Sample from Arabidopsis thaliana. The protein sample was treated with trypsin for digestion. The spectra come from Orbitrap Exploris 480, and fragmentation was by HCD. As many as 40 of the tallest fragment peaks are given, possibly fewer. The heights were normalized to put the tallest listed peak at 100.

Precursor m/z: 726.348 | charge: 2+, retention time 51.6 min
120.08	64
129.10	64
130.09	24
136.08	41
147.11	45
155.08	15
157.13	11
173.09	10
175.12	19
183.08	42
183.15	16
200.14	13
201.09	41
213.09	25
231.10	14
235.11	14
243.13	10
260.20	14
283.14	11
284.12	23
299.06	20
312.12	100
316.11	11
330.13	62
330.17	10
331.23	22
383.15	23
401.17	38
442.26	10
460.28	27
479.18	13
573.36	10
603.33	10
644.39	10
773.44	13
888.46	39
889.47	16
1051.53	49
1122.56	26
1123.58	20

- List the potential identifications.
  [+42.0106]-GTEAYDEAIEALK, 99%

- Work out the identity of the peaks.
  147.11 is y1+ +K, 260.20 is y2+ +L, 331.23 is y3+ +A, 460.28 is y4+ +E, 573.36 is y5+ +I, 644.39 is y6+ +A, 773.44 is y7+ +E, 888.46 is y8+ +D, 1051.53 is y9+ +Y, 1122.56 is y10+ +A, 201.09 is b2+ +[+42.0106]-GT, 330.13 is b3+ +E, 401.17 is b4+ +A, 129.10 is y1-H2O+, 130.09 is y1-NH3+, 442.26 is y4-H2O+, 183.08 is b2-H2O+, 312.12 is b3-H2O+, 383.15 is b4-H2O+, 173.09 is a2+, 213.09 is TE-H2O internal, 231.10 is TE internal, 235.11 is AY internal, 243.13 is IE internal, 316.11 is DEA internal, 479.18 is EAYD internal, 136.08 is immonium Y